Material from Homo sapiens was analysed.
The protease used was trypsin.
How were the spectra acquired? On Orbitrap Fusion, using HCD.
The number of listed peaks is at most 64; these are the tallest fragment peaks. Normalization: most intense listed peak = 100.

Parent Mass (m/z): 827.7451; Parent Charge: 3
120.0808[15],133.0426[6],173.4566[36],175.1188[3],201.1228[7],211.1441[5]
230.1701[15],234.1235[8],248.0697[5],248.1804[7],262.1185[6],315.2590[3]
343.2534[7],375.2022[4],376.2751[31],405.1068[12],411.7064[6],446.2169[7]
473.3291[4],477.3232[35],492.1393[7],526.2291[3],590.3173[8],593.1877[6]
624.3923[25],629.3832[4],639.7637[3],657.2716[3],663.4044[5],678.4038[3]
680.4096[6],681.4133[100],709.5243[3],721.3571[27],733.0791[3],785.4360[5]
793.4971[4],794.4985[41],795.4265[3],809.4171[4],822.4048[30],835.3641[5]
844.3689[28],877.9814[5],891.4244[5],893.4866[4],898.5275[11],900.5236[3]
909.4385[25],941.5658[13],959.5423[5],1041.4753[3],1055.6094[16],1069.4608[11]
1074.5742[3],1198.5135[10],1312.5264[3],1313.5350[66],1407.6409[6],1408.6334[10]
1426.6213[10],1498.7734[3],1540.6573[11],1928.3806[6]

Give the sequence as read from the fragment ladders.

From precursor m/z 827.7451 and charge 3+, the neutral mass comes to 2480.213 Da.

y series (read from the C-terminus; start 19.018, water plus a proton):
y1 376.2751: +357.2573 = K(+229.16)
y2 477.3232: +101.0481 = T
y3 624.3923: +147.0691 = F
y4 681.4133: +57.0210 = G
y5 794.4985: +113.0852 = L/I
y6 941.5658: +147.0673 = F
y7 1055.6094: +114.0436 = N
How far from the last y ion to MH+? 1425.61 = an unread stretch

b series | from N-terminus | start H+ (1.007):
b1 343.2534: +342.2461 = L/I with the terminal +229.16
b3 590.3173: +247.0639 = a gap that could be C(+57.02) + S
b4 721.3571: +131.0398 = M
b5 822.4048: +101.0477 = T
b6 909.4385: +87.0337 = S
b7 1069.4608: +160.0223 = C(+57.02)
b8 1198.5135: +129.0527 = E
b9 1313.5350: +115.0215 = D
b10 1426.6213: +113.0863 = L/I
b11 1540.6573: +114.0360 = N

Reading, N- to C-terminus: [+229.1629]-L(247.0639 Da)MTSC[+57.0215]EDLNFLGFTK[+229.1629] (unresolved stretches are given as masses). Each L may be isoleucine.

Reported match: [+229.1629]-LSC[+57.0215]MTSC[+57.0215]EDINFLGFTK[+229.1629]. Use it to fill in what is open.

SC[+57.0215] accounts for the 247.0639 gap (calc. 247.063).
Its calculated mass is 2480.216 Da, and the precursor gives 2480.213.

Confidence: confident, 99%
Marked peaks: F immonium 120.0808; C(cam) immonium 133.0426; cleaved tag 230.1701; NF-CO internal 234.1235; SC[+57.0215] internal 248.0697; NF internal 262.1185; a1+ 315.2590; b1+ 343.2534; INF internal 375.2022; y1+ 376.2751; C[+57.0215]ED internal 405.1068; y2+ 477.3232; SC[+57.0215]ED internal 492.1393; b3+ 590.3173; y3+ 624.3923; y4-H2O+ 663.4044; y4+ 681.4133; b4+ 721.3571; y5+ 794.4985; b5+ 822.4048; b6-H2O+ 891.4244; b6+ 909.4385; y6+ 941.5658; a7+ 1041.4753; y7+ 1055.6094; b7+ 1069.4608; b8+ 1198.5135; b9+ 1313.5350; b10+ 1426.6213; b11+ 1540.6573